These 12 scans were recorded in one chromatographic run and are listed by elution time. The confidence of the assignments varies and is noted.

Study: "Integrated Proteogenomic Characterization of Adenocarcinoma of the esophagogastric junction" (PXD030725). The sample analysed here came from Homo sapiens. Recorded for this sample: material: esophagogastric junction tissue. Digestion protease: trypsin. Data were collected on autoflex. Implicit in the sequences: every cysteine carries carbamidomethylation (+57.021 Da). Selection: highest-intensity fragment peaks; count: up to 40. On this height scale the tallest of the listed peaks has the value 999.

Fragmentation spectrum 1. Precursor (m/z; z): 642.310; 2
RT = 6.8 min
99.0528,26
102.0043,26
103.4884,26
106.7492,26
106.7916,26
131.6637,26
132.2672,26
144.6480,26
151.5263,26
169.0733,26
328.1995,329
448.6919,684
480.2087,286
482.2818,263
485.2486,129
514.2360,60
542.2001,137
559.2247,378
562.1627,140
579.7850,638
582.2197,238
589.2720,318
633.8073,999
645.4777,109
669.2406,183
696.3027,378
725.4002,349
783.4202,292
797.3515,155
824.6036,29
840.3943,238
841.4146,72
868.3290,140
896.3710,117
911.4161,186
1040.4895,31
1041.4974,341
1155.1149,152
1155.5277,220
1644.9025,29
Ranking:
* KDAEN(+0.98)HEAQLK [80%]
Ion assignments: {"b8(2+)": 448.6919, "b5-NH3": 542.2001, "b5": 559.2247, "parent-NH3(2+)": 633.8073, "b6": 696.3027, "y6": 725.4002, "b8": 896.3710, "y9": 1040.4895, "y10": 1155.5277}

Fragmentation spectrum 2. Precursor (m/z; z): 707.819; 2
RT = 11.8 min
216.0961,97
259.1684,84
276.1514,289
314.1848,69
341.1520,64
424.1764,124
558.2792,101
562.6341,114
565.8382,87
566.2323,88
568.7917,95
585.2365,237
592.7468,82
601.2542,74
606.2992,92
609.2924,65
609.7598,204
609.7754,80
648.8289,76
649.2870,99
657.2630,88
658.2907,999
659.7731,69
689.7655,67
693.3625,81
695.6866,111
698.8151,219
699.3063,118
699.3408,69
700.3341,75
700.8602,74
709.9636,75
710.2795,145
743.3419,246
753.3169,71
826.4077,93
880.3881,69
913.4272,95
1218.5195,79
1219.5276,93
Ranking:
* VPENTMHAMQQ(+0.98)K [85%]
* VPENTMHAMQ(+0.98)QK [5%]
Modified residues: deamidation on Q11
Theoretical neutral mass: 1413.6381 Da
Taxon: Homo sapiens
Residues whose order the peaks leave open: E3-M6, M9-Q10, Q11-K12
Ion assignments (top candidate): {"internal-NT": 216.0961, "y2": 276.1514, "y10-NH3(2+)": 601.2542, "y5": 606.2992, "y10(2+)": 609.7598, "y11-H2O(2+)": 649.2870, "y11(2+)": 658.2907, "parent-H2O(2+)": 698.8151, "parent-NH3(2+)": 699.3063, "y6": 743.3419, "b8": 880.3881, "y10": 1218.5195, "y10 isotope": 1219.5276}

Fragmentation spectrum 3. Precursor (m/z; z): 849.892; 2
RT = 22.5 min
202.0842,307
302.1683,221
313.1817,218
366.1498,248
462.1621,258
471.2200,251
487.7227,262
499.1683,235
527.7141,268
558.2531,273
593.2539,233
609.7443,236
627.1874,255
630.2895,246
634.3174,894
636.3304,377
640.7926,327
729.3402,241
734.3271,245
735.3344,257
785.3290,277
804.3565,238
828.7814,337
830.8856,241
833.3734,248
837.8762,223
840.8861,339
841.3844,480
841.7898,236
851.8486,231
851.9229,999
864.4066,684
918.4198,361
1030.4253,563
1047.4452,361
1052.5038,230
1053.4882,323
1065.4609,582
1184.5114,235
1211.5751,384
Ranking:
* SLNSSSASTTEPDFQK [55%]
Ion assignments: {"b5-H2O": 471.2200, "b6-H2O": 558.2531, "y5": 634.3174, "y12-NH3(2+)": 640.7926, "b8": 734.3271, "parent-H2O(2+)": 840.8861, "parent-NH3(2+)": 841.3844, "y7": 864.4066, "b10-H2O": 918.4198, "b11-H2O": 1047.4452, "b11": 1065.4609}

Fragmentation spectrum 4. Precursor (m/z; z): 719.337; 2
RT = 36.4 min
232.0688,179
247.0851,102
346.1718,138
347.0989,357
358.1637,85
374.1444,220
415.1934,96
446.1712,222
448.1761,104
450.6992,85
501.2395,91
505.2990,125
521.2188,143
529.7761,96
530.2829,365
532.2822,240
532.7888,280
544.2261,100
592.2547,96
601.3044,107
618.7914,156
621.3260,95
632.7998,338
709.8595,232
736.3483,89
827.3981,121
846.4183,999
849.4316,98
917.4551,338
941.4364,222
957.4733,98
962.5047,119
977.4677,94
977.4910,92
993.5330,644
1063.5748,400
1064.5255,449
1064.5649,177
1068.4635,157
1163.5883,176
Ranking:
* NCVFAPADVTSEK [85%]
Modified residues: only the fixed ones
Theoretical neutral mass: 1436.6606 Da
Taxon: Homo sapiens
Residues whose order the peaks leave open: N1-C2, P6-K13
Ion assignments: {"a2": 247.0851, "b3": 374.1444, "y8-NH3(2+)": 415.1934, "b4": 521.2188, "b5": 592.2547, "y8": 846.4183, "y9": 917.4551, "y10": 1064.5255, "y11": 1163.5883}

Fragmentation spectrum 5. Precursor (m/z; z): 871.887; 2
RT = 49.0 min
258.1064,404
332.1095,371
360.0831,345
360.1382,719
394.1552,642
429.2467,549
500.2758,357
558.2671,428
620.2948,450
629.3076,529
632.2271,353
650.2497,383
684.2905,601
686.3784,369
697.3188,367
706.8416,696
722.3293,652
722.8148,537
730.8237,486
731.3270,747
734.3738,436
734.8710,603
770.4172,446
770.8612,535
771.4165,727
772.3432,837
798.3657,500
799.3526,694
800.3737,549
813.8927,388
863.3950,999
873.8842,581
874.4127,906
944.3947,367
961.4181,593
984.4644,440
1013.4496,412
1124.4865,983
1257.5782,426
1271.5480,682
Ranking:
* DTDPDSKPFSLQETY [55%]
Ion assignments: {"b3": 332.1095, "y3-H2O": 394.1552, "y6-H2O": 722.3293, "b13(2+)": 730.8237, "b13(2+) isotope": 731.3270, "b14-H2O(2+)": 772.3432, "parent-NH3(2+)": 863.3950, "y8": 984.4644}

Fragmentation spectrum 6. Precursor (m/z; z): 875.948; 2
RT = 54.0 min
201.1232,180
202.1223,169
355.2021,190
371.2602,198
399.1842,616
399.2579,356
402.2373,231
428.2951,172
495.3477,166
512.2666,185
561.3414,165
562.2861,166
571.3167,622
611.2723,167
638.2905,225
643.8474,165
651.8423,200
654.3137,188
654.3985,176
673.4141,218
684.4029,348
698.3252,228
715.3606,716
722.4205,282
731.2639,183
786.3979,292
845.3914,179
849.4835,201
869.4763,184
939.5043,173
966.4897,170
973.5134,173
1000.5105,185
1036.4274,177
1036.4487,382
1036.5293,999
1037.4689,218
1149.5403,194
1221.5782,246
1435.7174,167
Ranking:
* ILATPPQEDAPSVDIAN [60%]
Ion assignments: {"internal-PSVD": 399.1842, "b4": 399.2579, "y7-NH3": 698.3252, "y7": 715.3606, "y8": 786.3979, "b10": 1036.5293}

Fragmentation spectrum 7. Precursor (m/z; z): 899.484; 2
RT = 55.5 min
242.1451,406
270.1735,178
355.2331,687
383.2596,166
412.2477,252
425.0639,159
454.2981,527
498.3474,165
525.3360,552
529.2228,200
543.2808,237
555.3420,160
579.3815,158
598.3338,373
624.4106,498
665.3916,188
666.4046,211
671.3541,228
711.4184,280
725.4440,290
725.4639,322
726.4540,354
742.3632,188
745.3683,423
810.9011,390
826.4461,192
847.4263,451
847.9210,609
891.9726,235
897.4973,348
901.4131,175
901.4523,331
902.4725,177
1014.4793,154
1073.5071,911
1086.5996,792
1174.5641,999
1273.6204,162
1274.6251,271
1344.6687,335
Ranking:
* LGAIVAVTGDGVN(+0.98)DSPALK [75%]
Ion assignments: {"b3": 242.1451, "b4": 355.2331, "b5": 454.2981, "b6": 525.3360, "b7": 624.4106, "b8": 725.4639, "y7": 745.3683, "y8-H2O": 826.4461, "b10": 897.4973, "y9": 901.4523, "y11": 1073.5071, "y12": 1174.5641, "y13": 1273.6204, "y14": 1344.6687}

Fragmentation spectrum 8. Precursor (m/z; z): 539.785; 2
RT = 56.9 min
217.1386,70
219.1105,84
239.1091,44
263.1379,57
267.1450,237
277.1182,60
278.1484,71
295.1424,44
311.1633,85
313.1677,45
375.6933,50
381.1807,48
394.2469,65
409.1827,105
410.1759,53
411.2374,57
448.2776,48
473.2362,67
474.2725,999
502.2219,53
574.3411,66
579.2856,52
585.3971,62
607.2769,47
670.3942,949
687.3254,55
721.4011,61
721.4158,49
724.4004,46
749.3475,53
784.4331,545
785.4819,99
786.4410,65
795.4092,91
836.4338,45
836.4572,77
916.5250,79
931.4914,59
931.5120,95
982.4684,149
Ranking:
* FFNPVPVMK [98%]
Modified residues: none
Theoretical neutral mass: 1077.5681 Da
Taxon: Homo sapiens
Residues whose order the peaks leave open: P4-V5, P6-V7, M8-K9
Ion assignments: {"a2": 267.1450, "y2": 278.1484, "b2": 295.1424, "b3": 409.1827, "y4": 474.2725, "y6": 670.3942, "y7": 784.4331, "y8": 931.5120}

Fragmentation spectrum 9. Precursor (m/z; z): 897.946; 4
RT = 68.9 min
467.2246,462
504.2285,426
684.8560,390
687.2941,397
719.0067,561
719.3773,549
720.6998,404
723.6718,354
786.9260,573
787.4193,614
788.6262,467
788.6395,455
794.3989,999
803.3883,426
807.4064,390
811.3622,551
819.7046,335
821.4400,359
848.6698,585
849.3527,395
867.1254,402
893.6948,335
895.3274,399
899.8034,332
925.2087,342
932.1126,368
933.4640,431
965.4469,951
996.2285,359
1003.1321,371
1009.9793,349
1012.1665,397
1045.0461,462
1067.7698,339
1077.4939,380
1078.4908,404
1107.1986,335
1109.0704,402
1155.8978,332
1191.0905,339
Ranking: unknown

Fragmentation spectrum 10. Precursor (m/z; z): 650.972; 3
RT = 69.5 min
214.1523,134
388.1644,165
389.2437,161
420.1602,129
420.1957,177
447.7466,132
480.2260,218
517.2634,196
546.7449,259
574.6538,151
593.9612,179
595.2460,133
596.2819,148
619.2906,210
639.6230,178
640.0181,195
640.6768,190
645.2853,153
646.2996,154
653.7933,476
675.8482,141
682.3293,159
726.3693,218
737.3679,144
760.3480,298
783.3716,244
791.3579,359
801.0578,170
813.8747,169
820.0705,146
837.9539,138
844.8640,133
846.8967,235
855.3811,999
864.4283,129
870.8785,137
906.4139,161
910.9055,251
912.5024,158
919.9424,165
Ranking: not identified

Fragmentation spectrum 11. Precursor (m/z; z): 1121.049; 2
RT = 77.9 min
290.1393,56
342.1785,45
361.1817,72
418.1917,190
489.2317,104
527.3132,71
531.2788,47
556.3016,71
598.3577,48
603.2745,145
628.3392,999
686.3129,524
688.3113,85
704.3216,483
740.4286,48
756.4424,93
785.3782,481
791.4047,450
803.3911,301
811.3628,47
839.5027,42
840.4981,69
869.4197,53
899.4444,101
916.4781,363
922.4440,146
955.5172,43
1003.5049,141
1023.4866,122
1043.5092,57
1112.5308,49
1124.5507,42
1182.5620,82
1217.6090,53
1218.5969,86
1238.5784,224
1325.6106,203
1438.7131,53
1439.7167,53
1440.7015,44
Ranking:
* (+26.02)-DLYANTVLSGGTTMYPGIADR [90%]
Modified residues: an acetaldehyde adduct on the N-terminus
Theoretical neutral mass: 2240.0783 Da
Residues whose order the peaks leave open: D1-Y3, G10-T12, P16-I18, A19-R21
Ion assignments: {"y3": 361.1817, "b3": 418.1917, "b4": 489.2317, "b5": 603.2745, "y6": 628.3392, "b6-H2O": 686.3129, "b6": 704.3216, "b7-H2O": 785.3782, "y7": 791.4047, "b7": 803.3911, "b8-NH3": 899.4444, "b8": 916.4781, "y8": 922.4440, "b9": 1003.5049, "y9": 1023.4866, "b10-NH3": 1043.5092, "parent-NH3(2+)": 1112.5308, "b12": 1218.5969, "y12": 1238.5784, "y13": 1325.6106}

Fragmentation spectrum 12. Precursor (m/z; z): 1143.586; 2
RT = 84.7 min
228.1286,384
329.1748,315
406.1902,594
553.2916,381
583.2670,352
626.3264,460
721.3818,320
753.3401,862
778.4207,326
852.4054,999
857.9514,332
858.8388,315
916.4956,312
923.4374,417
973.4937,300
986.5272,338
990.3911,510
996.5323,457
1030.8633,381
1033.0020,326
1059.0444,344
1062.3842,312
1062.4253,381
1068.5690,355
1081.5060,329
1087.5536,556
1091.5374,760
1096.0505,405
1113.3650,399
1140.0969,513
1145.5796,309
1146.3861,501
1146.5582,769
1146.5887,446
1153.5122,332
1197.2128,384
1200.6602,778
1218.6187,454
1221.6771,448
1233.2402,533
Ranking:
* (+26.02)-SINPDEAVAYGAAVQAAILSGDK [35%]
Ion assignments: {"y4": 406.1902, "internal-PDEAVA": 583.2670, "b7": 753.3401, "b8": 852.4054, "b9": 923.4374, "y20(2+)": 973.4937, "y13": 1200.6602}